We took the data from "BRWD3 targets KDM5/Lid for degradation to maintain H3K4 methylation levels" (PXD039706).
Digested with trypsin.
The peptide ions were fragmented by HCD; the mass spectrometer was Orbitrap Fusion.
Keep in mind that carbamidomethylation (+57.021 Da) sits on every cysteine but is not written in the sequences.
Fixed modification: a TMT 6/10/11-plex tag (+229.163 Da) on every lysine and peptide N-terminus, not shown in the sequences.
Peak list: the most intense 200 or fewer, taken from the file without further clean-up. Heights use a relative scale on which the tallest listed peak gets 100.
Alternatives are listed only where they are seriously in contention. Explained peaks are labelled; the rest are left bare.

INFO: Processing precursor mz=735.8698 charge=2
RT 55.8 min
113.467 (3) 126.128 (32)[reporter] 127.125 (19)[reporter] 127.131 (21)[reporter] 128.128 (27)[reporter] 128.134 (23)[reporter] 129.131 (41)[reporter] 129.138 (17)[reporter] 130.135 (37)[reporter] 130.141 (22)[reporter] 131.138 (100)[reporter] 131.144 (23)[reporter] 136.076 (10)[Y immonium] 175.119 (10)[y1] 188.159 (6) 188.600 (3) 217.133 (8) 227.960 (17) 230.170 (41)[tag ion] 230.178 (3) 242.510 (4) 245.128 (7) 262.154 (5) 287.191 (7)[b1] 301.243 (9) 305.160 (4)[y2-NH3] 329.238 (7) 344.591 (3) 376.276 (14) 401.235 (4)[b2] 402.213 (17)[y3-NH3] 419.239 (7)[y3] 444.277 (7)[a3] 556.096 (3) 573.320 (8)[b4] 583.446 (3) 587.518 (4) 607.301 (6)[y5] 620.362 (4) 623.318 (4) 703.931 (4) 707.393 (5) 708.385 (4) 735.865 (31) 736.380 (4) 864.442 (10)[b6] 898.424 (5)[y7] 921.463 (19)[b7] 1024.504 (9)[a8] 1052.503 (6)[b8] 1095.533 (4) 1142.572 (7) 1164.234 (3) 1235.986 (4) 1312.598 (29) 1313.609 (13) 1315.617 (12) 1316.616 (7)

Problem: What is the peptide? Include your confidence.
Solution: GNATYQGMPFR
Assignment confidence: 99%

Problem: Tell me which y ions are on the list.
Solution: y1, y3, y5 and y7.

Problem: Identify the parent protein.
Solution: Origin recognition complex subunit 2 (Orc2, Q24168), residues 546 to 556.

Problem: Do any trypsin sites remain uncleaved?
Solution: None present.

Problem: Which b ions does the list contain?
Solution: b1, b2, b4, b6, b7 and b8.